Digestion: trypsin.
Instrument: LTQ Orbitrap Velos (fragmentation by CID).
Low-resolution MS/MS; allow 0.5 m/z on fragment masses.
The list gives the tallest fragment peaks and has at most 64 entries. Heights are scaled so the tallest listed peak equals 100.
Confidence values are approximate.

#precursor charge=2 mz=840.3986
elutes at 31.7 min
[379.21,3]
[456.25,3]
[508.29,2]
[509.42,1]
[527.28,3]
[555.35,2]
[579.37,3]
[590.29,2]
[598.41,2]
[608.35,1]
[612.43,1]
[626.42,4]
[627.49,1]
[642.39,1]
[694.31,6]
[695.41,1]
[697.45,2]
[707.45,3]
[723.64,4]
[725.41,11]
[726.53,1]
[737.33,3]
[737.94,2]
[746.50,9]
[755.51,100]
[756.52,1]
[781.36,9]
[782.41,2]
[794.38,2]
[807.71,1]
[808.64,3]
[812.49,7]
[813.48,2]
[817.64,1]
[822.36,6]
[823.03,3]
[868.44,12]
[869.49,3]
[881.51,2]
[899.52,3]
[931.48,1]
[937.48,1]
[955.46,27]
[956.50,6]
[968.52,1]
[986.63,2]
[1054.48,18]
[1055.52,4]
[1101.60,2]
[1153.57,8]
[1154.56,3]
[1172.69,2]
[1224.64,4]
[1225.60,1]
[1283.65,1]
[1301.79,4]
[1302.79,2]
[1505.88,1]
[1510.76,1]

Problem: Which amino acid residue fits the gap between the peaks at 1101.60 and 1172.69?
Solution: That is a gap of 71.09, so it matches alanine (A) (residue mass 71.04).

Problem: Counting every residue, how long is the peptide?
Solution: Peptide length = 17 residues.

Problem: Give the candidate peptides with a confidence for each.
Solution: GIPSTAVVSSSDAEGM(ox)R (high, 99%)

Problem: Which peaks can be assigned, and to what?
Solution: 755.51 is y15(2+), 955.46 is y9, 1054.48 is y10, 868.44 is y8, 725.41 is b8, 781.36 is y7, 746.50 is y15-H2O(2+), 1153.57 is y11, 812.49 is b9, 694.31 is y6, 956.50 is y9 M+1, 626.42 is b7, 1055.52 is y10 M+1, 1224.64 is y12, 1301.79 is b14, 899.52 is b10, 379.21 is y3, 869.49 is y8 M+1, 456.25 is b5, 527.28 is b6, 707.45 is b8-H2O, 579.37 is y5, 1172.69 is b13, 697.45 is a8, 881.51 is b10-H2O, 508.29 is y4, 986.63 is b11, 813.48 is b9 M+1, 782.41 is y7 M+1, 1302.79 is b14 M+1, 1101.60 is b12, 695.41 is y6 M+1, 1225.60 is y12 M+1, 726.53 is b8 M+1, 627.49 is b7 M+1

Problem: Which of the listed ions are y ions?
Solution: y3, y4, y5, y6, y7, y8, y9, y10, y11, y12 and y15.